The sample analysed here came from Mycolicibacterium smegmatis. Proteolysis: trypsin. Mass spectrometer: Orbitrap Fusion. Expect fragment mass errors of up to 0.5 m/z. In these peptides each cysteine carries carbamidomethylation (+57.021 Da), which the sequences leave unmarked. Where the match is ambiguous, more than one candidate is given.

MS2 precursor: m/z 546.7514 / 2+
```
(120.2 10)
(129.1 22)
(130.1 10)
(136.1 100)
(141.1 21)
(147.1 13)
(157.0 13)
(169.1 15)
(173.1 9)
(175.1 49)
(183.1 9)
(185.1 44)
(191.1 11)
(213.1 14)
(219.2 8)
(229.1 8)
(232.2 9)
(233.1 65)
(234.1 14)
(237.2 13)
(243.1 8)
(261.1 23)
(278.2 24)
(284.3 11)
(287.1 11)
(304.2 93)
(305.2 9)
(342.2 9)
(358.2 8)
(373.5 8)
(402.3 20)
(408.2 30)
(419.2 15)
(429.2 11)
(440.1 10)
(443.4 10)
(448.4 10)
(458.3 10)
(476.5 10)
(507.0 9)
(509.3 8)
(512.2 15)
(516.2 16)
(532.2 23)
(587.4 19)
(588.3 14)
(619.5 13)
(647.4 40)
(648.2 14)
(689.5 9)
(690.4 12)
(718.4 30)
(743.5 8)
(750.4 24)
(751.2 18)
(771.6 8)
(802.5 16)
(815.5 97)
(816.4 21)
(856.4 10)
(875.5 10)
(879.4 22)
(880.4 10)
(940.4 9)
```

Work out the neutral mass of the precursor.
Using (m/z − 1.00728) × 2, the mass is 1091.488 Da.

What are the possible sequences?
  YNPADIDER, probability 0.99

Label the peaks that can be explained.
175.1 [y1] | 261.1 [b2-17] | 278.2 [b2] | 304.2 [y2] | 358.2 [b3-17] | 408.2 [y7^2+] | 419.2 [y3] | 532.2 [y4] | 647.4 [y5] | 648.2 [y5 isotope] | 718.4 [y6] | 771.6 [b7-18] | 815.5 [y7] | 816.4 [y7 isotope]

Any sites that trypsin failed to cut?
No missed cleavages.